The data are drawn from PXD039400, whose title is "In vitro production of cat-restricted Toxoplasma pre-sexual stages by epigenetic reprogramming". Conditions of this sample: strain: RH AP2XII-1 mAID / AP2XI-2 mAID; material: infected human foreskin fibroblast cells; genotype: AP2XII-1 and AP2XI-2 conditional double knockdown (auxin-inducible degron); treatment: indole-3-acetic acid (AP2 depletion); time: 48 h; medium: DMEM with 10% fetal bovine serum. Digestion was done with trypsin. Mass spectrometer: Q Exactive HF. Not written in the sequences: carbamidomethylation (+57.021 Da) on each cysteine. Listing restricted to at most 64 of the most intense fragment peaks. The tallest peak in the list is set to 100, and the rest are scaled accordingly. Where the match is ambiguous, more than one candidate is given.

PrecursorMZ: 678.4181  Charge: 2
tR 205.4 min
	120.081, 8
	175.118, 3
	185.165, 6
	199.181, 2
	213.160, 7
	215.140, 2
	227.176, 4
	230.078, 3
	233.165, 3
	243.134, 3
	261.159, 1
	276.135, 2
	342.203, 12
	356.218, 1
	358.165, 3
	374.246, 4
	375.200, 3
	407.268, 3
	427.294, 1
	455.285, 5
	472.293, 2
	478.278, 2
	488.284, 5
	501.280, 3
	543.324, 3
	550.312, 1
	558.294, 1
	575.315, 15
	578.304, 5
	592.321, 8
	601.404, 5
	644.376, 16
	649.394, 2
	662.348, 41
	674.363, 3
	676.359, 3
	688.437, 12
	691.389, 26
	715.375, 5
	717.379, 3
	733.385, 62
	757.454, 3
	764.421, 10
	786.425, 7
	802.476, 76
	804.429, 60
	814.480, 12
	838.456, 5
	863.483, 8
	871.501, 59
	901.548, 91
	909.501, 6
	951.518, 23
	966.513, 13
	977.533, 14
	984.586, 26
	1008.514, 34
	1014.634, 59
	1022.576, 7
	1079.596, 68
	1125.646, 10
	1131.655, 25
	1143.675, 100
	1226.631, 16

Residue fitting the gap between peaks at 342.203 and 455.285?
The observed gap, 113.082, agrees with the residue mass of leucine or isoleucine (L/I), 113.084.

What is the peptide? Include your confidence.
VLEIVNSSLLLR - near certain, 99%

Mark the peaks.
| m/z | ion |
|---|---|
| 175.118 | y1 |
| 601.404 | y5 |
| 688.437 | y6 |
| 802.476 | y7 |
| 901.548 | y8 |
| 1014.634 | y9 |
| 1143.675 | y10 |
| 213.160 | b2 |
| 342.203 | b3 |
| 455.285 | b4 |
| 185.165 | a2 |
| 427.294 | a4 |
| 356.218 | int LEI |
Looks chimeric with: IGAVHNVIFAGFAASSLAER [z=3] - y3 375.200, b5 478.278, y4 488.284, y5 575.315, b6 592.321, y6 662.348, b7 691.389, y7 733.385, y10 1008.514, b10 1022.576, b11 1079.596